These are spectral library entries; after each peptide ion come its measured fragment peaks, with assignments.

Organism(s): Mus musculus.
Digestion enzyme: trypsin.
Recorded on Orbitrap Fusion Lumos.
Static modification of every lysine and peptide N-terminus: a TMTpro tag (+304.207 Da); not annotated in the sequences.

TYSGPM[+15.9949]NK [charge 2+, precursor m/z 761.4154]
175.119 4
230.170 28
233.180 8
276.216 4
305.214 23 whole tag
323.224 5
378.265 5 a1
388.288 11
406.262 25 b1
418.297 5
451.320 32 y1
477.263 6 y6 2+
532.303 5
565.364 10 y2
569.325 14 b2
580.392 30
588.380 16
592.292 12
598.401 5
614.380 4
616.320 4
619.602 4
656.359 13 b3
693.901 9
701.462 5
713.381 14 b4
713.947 9
721.331 7
729.306 4
729.484 5
745.452 8 y4-CH4SO
769.896 4
802.480 12 y5-CH4SO
809.454 6 y4
822.384 13
866.465 5 y5
889.507 9 y6-CH4SO
893.468 5 b6-CH4SO
907.473 5
931.556 7
935.466 14
953.504 10 y6
1007.513 8 b7-CH4SO
1025.524 4
1044.536 5
1046.580 7
1052.574 11 y7-CH4SO
1071.508 6 b7
1072.525 14
1090.527 6
1116.575 5 y7
1153.616 4
1218.630 4
1228.665 8
1275.660 5
1285.693 5
1293.672 6
1296.695 11
1302.711 37
1330.733 4
1344.686 6
1361.700 29
1457.826 100
1503.818 7
Confidence in the match: 0.99

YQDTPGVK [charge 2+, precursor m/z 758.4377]
110.071 6
173.104 5
175.119 15
178.300 8
179.169 6
230.170 53
233.180 24
265.125 5
274.187 15
299.060 6
305.214 47 whole tag
321.210 9
323.225 8
359.026 5
362.172 5
388.287 11
418.297 5
440.284 28 a1
451.320 74 y1
468.278 52 b1
503.359 5
538.350 9
544.328 10
547.338 5
550.389 12 y2
589.890 9
596.337 19 b2
607.410 11 y3
668.457 5
704.394 7
704.463 100 y4
711.364 70 b3
741.434 5
749.937 15
761.492 6
769.387 5
784.419 10 a4
795.414 5
805.510 33 y5
811.416 5
812.413 38 b4
862.464 19
920.536 7 y6
966.479 8 b6
967.490 18
979.405 11
991.505 8
1038.559 13
1048.599 5 y7
1049.600 18
1065.552 8 b7
1066.555 32
1154.572 23
1195.624 5
1212.661 6
1269.600 7
1287.707 12
1334.305 5
1337.735 7
1339.703 6
1340.728 8
1343.750 8
1355.737 34
1404.923 6
Confidence in the match: 0.99